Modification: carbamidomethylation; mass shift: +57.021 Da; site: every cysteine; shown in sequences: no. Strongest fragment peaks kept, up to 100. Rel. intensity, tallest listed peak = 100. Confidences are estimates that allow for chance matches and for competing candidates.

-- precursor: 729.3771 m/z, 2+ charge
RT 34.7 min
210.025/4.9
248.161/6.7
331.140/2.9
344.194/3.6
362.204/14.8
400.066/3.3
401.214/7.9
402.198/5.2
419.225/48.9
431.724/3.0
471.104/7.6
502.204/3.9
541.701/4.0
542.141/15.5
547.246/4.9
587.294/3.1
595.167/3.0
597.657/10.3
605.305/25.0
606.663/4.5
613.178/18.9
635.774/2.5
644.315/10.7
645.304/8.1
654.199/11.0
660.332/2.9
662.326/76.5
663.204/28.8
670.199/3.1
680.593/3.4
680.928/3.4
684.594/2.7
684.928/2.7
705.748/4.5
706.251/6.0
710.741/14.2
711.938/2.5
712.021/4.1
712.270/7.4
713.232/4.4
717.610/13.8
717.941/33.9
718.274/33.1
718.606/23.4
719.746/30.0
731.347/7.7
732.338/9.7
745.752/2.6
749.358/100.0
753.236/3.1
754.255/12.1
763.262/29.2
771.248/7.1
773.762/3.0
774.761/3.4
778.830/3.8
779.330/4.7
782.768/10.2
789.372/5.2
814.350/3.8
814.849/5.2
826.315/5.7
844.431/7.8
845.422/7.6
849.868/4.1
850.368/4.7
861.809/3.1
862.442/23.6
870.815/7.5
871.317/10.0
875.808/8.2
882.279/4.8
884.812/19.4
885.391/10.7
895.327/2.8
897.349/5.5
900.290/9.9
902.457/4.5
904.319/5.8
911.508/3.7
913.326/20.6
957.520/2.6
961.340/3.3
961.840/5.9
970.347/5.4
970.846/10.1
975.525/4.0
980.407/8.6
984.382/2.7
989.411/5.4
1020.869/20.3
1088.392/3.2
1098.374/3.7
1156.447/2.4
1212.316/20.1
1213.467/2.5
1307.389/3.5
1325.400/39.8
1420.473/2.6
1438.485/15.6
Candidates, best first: {"VVDEILELDEQR": "highly likely, 90%"}
Formula: C62H104N16O24; Calculated monoisotopic mass: 1456.7409 Da; Matched intensity: 2%; Bonds covered: 4 of 11; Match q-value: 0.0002; Source protein: Serine--tRNA ligase (serS, P61083); Protein positions: 27-38; Precursor neutral mass: 1456.740 Da; Order not shown by the fragments: V1-I5, D9-R12
Annotated peaks: 547.246 is y4; 660.332 is y5; 789.372 is y6; 902.457 is y7; 911.508 is b8

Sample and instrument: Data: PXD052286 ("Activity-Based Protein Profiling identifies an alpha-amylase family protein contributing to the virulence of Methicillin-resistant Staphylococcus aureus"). In terms of species, the sample is from Staphylococcus aureus. Recorded for this sample: strain: USA300 JE2; material: cells; medium: tryptic soy agar with 100 mM MgCl2; time: 24 h growth; extract: streptavidin enrichment of probe-labelled proteins. The digest was prepared with trypsin. Instrument: LTQ Orbitrap; fragmentation: CID.